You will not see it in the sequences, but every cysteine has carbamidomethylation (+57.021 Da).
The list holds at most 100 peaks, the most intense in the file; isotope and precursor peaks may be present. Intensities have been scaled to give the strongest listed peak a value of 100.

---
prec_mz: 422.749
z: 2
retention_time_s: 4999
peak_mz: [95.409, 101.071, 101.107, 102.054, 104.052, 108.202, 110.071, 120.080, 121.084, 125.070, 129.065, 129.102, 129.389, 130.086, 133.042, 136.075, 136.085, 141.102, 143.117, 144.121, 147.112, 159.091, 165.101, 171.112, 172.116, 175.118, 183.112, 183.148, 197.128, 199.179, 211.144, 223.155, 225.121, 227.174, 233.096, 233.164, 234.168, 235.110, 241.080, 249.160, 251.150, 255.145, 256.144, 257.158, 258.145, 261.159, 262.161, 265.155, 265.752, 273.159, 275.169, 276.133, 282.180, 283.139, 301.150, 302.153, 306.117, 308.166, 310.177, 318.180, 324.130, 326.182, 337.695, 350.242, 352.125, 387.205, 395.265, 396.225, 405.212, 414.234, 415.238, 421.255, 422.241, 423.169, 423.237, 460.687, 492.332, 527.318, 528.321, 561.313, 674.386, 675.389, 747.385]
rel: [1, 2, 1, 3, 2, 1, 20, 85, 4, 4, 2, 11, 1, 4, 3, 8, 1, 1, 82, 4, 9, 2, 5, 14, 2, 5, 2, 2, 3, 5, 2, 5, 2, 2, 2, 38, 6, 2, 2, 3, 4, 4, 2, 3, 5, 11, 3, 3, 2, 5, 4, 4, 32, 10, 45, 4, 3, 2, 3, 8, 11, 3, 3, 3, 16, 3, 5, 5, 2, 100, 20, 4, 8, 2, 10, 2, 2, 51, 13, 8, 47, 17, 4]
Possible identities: not identified
Precursor neutral mass: 843.483 Da

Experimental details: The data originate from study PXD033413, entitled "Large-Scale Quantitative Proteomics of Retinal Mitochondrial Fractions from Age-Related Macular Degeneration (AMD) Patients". Sample species: Homo sapiens. Sample conditions: material: retinal pigment epithelium, organelle-enriched fraction; clinical group: early AMD (Minnesota Grading System stage 2). Enzymatic digestion was performed using trypsin. The measurements were made on Orbitrap Fusion Lumos.